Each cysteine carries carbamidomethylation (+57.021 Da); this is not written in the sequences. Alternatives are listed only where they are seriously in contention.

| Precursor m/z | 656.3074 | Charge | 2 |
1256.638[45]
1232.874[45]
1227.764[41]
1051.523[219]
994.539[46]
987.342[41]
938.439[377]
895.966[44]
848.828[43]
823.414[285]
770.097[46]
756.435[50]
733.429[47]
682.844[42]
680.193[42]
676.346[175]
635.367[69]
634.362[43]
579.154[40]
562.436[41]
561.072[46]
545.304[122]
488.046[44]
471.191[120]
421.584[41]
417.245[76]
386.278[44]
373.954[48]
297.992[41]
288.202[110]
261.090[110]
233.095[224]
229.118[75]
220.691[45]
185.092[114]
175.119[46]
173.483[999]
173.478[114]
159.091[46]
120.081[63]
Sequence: EMLDFMQELR (secure, 99%)
Elemental formula: C56H90N14O18S2
Precursor mass error: +0.3 ppm
Bond coverage: 8 of 9
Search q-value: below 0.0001
Source protein: Phosphomannomutase (CHLRE_14g626900v5, A0A2K3CYC9)
Location: 26-35
Order not shown by the fragments: E1-M2
Ions assigned:
mz,ion
175.119,y1
288.202,y2
417.245,y3
545.304,y4
676.346,y5
823.414,y6
938.439,y7
1051.523,y8
261.090,b2
471.191,b4-H2O
233.095,a2
229.118,internal-LD
120.081,immonium F

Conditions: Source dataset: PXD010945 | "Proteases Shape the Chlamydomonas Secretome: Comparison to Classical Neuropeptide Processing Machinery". Sampled organism(s): Chlamydomonas reinhardtii. Conditions of this sample: material: soluble secretome of mating gametes; extract: SDS-PAGE gel slice, tryptic digest. Digestion enzyme: trypsin. The instrument was Orbitrap Fusion, and the fragmentation method was HCD.